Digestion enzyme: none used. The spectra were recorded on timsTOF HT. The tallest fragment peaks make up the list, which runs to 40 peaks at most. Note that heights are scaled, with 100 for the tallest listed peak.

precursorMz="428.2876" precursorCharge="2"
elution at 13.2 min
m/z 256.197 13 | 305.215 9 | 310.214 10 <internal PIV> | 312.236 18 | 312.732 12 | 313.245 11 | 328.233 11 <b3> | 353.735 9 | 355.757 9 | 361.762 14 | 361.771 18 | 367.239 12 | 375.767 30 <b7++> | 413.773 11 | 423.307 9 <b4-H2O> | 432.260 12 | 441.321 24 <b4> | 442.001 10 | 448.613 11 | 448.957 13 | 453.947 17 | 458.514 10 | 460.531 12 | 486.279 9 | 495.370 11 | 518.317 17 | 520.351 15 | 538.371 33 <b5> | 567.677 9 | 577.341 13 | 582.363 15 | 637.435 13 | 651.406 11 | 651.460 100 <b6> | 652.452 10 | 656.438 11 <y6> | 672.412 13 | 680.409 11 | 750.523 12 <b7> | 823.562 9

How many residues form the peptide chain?
Length: 8 residues.

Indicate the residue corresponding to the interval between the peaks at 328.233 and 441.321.
gap=113.088; residue=leucine or isoleucine (L/I); residue mass=113.084

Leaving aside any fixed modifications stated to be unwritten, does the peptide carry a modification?
The answer is no.

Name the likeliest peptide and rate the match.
{"AKKIPIVS": "95%"}

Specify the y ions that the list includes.
y6.

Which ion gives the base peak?
m/z 651.460 = b6; the first 6 residues (AKKIPI), charge 1+.

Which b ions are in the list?
b3, b4, b5, b6 and b7.

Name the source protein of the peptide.
Na(+)/H(+) exchange regulatory cofactor NHE-RF3 (Pdzk1, Q9JIL4), residues 465 to 472.